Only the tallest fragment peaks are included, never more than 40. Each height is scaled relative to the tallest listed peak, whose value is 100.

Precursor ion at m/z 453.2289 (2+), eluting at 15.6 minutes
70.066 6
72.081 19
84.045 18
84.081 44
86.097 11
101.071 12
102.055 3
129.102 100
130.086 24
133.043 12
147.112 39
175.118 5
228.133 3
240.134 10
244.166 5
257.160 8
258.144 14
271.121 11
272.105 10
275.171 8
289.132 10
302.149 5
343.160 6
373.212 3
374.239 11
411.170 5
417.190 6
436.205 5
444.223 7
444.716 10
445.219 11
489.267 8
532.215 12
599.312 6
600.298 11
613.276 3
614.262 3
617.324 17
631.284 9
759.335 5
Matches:
1) C[Carbamidomethyl]KQDVQK [99%]
PTMs: carbamidomethylation on C1 | Chemical formula: C36H64N12O13S | Calculated mass: 904.4437 Da | Precursor mass error: -0.4 ppm | Matched intensity: 89% | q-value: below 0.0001 | Protein match: Protein kinase C and casein kinase substrate in neurons protein 1 (PACSIN1, G7MRS0) | Protein's organism: Macaca mulatta | Precursor neutral mass: 904.443 Da | Order not fixed by the main ion series: none
Peak labels: 72.081 immonium V, 84.045 immonium Q-NH3, 84.081 immonium K-NH3, 101.071 immonium Q, 129.102 y1-H2O, 130.086 y1-NH3, 133.043 a1, 147.112 y1, 228.133 int(VQ), 257.160 y2-H2O, 258.144 y2-NH3, 271.121 b2-H2O, 272.105 b2-NH3, 275.171 y2, 289.132 b2, 343.160 int(QDV), 373.212 y6(2+), 374.239 y3, 417.190 b3, 444.223 precursor-H2O(2+), 444.716 precursor-NH3(2+), 445.219 precursor-NH3(2+) iso1, 489.267 y4, 532.215 b4, 599.312 y5-H2O, 600.298 y5-NH3, 613.276 b5-H2O, 614.262 b5-NH3, 617.324 y5, 631.284 b5, 759.335 b6

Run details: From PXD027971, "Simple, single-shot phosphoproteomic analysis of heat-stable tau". Species listed for the study: Macaca mulatta and Rattus norvegicus. Experimental condition: material: dorsolateral prefrontal cortex; time: 25.3 years of age; age group: aged; extract: heat-stable fraction, total lysate (unenriched). Digestion protease: trypsin. Measured on Q Exactive.